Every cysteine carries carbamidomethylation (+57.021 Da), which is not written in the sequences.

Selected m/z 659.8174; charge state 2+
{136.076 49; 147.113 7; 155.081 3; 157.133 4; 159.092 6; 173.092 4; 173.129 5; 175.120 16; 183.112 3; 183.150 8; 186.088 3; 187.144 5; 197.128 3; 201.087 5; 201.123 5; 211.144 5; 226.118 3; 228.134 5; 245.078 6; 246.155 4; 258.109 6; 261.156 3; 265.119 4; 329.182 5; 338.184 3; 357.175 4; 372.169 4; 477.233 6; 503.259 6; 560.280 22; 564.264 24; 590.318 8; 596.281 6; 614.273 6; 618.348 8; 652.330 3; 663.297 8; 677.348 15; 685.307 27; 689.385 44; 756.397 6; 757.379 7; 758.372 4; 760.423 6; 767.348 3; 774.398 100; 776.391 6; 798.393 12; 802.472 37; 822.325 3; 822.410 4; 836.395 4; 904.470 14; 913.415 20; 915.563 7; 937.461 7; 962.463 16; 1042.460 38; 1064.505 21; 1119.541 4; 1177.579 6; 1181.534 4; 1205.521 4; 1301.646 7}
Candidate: AEGVWITDADNK
Conf.: 90%
Other contenders: n/a
Modifications: none; Chemical formula: C57H87N15O21; Precursor error: +0.1 ppm; Explained intensity: 12%; Bond coverage: 8 of 11; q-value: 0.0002; Stretches of unproven order: A1-E2, D8-D10
Assignments: y1 147.113; y2 261.156; y6 663.297; y7 776.391; y8 962.463; b2 201.087; b3 258.109; b4 357.175; b7 757.379; y7-H2O 758.372; a2 173.092; a4 329.182; Imm-W 159.092

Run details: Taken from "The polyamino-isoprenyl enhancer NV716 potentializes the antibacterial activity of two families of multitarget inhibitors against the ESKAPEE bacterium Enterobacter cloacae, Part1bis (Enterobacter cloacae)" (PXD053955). Sample origin: Enterobacter cloacae. Sample details: strain: ATCC 23355; material: cell lysate; extract: streptavidin enrichment of click-labelled proteins. Digestion protease: trypsin. Data acquired on Q Exactive Plus. Charge deconvolution was applied to those fragments whose charge was readable.